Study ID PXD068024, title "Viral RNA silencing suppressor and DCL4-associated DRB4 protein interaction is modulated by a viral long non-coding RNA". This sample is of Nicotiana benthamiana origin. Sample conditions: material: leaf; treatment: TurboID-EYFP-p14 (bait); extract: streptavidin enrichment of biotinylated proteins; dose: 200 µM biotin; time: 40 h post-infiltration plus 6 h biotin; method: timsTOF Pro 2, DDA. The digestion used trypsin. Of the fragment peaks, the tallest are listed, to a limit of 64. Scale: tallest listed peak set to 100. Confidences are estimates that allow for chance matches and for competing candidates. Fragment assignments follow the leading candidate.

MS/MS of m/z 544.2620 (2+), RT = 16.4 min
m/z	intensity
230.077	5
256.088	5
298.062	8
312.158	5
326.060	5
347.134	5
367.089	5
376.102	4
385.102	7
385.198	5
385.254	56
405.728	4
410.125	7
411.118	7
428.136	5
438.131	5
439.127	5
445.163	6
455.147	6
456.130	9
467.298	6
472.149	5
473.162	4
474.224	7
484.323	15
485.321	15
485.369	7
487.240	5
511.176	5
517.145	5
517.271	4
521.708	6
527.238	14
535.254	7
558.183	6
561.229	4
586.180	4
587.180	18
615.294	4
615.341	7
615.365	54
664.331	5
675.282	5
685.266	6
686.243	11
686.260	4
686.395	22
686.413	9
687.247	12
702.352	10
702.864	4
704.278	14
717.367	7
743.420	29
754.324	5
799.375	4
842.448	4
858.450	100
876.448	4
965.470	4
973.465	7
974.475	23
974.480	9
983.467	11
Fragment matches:
385.254	y3 +PLR
484.323	y4 +V
615.365	y5 +M
686.395	y6 +A
743.420	y7 +G
858.450	y8 +N(deam)
973.465	y9 +D
487.240	y9 2+
230.077	b2 +ND
473.162	b5 +N(deam)GA
467.298	y4-NH3
385.102	b4-NH3
455.147	b5-H2O
456.130	b5-NH3
587.180	b6-NH3
685.266	b7-H2O
686.243	b7-NH3
445.163	a5
535.254	precursor-H2O 2+
Best candidate: NDN(deam)GAMVPLR
Confidence: probable, 95%
Modifications: deamidation on N3 | Elemental formula: C44H74N14O16S | Theoretical neutral mass: 1086.5128 Da | Intensity explained: 55% | Order taken from the database: P8-R10